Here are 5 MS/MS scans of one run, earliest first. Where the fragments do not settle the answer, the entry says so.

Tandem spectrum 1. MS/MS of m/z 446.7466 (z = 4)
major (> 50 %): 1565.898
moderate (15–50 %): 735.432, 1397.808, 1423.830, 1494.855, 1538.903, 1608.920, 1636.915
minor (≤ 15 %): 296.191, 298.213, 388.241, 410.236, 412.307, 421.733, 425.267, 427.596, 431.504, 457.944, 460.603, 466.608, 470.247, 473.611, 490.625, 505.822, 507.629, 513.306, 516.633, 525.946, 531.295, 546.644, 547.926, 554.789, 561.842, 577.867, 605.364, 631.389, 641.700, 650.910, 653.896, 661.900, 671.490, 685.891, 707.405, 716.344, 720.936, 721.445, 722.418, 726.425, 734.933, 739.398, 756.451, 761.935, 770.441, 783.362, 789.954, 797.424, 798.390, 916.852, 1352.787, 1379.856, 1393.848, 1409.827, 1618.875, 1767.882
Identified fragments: no assignments
Interpretation: no confident match

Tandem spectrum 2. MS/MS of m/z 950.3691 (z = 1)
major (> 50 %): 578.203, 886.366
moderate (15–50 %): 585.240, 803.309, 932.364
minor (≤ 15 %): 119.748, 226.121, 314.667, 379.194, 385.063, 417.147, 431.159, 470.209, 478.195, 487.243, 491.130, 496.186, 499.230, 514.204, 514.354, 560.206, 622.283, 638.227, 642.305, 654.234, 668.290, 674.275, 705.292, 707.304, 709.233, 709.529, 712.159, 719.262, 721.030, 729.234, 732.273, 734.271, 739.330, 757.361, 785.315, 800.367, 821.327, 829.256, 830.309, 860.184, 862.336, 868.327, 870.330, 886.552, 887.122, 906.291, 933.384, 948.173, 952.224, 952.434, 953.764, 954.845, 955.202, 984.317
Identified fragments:
578.203,y5
821.327,y7
585.240,b5
732.273,b6
803.309,b7
417.147,y4-64
514.204,y5-64
642.305,y6-64
886.366,precursor-64
Interpretation: [Acetyl]-SDKPDM[Oxidation]AE, probability 0.95
Precursor error: -8.5 ppm

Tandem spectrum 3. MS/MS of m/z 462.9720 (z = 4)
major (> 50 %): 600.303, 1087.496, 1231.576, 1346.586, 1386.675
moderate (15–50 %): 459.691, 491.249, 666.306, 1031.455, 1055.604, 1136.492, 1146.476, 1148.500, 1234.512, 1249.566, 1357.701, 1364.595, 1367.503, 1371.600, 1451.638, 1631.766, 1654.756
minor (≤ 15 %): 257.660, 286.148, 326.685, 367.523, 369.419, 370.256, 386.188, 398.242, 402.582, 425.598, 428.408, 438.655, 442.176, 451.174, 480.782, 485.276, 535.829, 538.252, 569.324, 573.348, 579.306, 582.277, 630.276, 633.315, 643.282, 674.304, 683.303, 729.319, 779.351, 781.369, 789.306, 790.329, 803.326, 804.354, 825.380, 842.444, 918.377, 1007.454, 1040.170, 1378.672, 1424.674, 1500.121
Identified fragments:
1007.454,y8
1136.492,y9
1249.566,y10
1364.595,y11
1451.638,y12
398.242,b3
485.276,b4
600.303,b5
842.444,b7
1378.672,b11
1231.576,y10-18
1346.586,y11-18
674.304,y11-17(2+)
582.277,b5-18
825.380,b7-17
370.256,a3
Interpretation: RQLSDIEERHNHDLS, probability 0.75

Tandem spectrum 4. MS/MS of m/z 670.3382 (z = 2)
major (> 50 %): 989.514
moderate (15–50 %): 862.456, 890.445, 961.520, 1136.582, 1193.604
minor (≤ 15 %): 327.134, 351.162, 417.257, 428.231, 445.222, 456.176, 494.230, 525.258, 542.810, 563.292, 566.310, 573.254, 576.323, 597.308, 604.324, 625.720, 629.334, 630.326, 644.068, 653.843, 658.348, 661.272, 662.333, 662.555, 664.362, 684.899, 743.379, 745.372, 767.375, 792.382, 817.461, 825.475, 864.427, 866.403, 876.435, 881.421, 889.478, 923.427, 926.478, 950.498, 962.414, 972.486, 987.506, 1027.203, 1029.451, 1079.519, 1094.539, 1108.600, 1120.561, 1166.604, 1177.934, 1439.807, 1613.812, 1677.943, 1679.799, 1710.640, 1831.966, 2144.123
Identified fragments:
351.162,y3
923.427,y8
1079.519,y9
417.257,b3
629.334,b5
743.379,b6
890.445,b7
989.514,b8
1136.582,b9
1193.604,b10
972.486,b8-17
862.456,a7
961.520,a8
1108.600,a9
Interpretation: IFRPDNFVFGQ, probability 0.99
Precursor error: -7.6 ppm

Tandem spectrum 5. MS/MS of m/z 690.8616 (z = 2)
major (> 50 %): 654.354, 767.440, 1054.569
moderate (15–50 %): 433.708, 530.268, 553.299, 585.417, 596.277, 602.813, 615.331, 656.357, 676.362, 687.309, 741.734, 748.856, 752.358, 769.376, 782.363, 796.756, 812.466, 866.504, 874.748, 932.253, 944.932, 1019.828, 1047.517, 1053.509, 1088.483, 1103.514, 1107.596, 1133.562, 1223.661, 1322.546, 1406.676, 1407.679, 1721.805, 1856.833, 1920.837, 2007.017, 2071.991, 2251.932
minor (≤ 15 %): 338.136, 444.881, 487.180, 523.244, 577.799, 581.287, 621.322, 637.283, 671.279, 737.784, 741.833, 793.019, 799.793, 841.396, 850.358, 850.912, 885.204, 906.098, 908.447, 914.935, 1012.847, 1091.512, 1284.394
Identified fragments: no assignments
Interpretation: not identified

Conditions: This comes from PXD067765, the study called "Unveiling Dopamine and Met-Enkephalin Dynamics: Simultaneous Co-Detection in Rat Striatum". The specimen is from Rattus norvegicus. Sample conditions: material: striatal slice releasate; extract: C18 microbead capture. No protease digestion was performed before the peptides were measured. Note that the instrument was timsTOF Pro 2.